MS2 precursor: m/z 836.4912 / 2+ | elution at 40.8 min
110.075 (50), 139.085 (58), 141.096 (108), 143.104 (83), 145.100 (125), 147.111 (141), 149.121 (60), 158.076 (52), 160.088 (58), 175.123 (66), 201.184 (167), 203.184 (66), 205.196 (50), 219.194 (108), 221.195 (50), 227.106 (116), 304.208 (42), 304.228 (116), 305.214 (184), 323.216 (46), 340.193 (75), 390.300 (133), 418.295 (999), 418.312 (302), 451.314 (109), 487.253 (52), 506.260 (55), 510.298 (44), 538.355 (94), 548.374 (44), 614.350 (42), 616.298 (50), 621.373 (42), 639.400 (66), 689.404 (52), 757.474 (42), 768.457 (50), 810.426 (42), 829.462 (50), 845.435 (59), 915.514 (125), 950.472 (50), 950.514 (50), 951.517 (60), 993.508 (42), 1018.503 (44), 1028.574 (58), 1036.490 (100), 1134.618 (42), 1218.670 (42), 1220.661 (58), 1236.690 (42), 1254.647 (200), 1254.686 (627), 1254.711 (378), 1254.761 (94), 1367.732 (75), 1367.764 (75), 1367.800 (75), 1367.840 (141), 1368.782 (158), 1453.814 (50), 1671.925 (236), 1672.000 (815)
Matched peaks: 451.314 y1 +K[iTRAQ8plex] | 538.355 y2 +S | 639.400 y3 +T | 915.514 y5 +FE | 1028.574 y6 +L | 1254.686 y8 +PE | 418.295 b1 +[iTRAQ8plex]-L | 757.474 b4 +PEL | 1134.618 b7 +FET | 1236.690 y8-H2O | 390.300 a1 | 487.253 internal PELF | 616.298 internal PELFE | 305.214 cleaved tag
Top hit: [iTRAQ8plex]-LPELFETSK[iTRAQ8plex] - almost certain, 99%
Mods: an iTRAQ 8-plex tag on the N-terminus and an iTRAQ 8-plex tag on K9
Formula: C63[13C]14H126N16[15N]2O22
Precursor mass error: -1.6 ppm
Matched intensity: 34%
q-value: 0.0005
Protein's organism: Mus musculus

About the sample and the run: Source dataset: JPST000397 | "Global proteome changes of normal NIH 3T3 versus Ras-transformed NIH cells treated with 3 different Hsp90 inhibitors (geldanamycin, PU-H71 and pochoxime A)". Organism: Mus musculus. Cell pellets after 24 h inhibitor or DMSO treatment; tryptic digestion, iTRAQ 8-plex labelling, peptide fractionation, LC-MS/MS on TripleTOF 5600, quantification with ProteinPilot. Experimental condition: material: cultured fibroblast cells; time: 24 h treatment; medium: DMEM with 10% fetal bovine serum; mixed in run: normal NIH-3T3 and Ras-transformed NIH-3T3 cells treated with vehicle (DMSO), geldanamycin, PU-H71 or pochoxime A. The protease used was trypsin. The mass spectrometer was TripleTOF 5600.